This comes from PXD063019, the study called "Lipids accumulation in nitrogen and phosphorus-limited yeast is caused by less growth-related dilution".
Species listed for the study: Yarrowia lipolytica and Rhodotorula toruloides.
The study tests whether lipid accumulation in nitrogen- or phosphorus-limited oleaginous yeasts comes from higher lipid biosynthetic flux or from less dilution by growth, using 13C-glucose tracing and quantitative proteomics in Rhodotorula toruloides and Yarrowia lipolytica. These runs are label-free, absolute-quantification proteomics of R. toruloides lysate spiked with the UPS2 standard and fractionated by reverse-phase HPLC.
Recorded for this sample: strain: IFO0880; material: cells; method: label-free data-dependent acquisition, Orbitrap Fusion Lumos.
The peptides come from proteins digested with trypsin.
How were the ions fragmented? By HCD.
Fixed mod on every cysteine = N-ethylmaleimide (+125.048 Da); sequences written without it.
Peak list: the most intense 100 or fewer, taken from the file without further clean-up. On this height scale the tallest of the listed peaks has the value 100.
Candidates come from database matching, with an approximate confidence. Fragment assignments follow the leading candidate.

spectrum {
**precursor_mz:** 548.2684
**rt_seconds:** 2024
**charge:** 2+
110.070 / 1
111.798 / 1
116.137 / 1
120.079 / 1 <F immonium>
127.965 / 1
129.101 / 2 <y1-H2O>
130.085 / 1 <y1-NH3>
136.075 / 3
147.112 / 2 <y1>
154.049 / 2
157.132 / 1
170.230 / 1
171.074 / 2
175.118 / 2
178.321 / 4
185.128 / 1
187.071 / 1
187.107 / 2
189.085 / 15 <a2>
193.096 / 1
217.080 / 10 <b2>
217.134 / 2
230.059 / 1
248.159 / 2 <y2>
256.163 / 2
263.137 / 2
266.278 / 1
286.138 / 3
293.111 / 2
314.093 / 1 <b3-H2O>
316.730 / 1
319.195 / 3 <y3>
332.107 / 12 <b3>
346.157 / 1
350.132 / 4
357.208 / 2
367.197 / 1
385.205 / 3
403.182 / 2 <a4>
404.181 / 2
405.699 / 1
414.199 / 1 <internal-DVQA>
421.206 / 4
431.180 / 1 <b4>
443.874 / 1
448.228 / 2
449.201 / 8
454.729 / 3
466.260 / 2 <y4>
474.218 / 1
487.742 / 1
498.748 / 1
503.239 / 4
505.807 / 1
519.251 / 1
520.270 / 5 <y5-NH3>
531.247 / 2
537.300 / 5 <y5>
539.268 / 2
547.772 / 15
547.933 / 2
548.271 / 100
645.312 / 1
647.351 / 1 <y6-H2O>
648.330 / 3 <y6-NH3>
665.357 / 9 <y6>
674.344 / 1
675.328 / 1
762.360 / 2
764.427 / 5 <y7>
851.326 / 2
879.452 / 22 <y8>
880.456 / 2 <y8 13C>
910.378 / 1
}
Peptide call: SEDVQAFATK (secure, 99%)
Formula: C47H74N12O18
Monoisotopic mass: 1094.5244 Da
Matched intensity: 34%
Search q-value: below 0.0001
Cleavage: one end was not made by the enzyme
Order taken from the database: S1-E2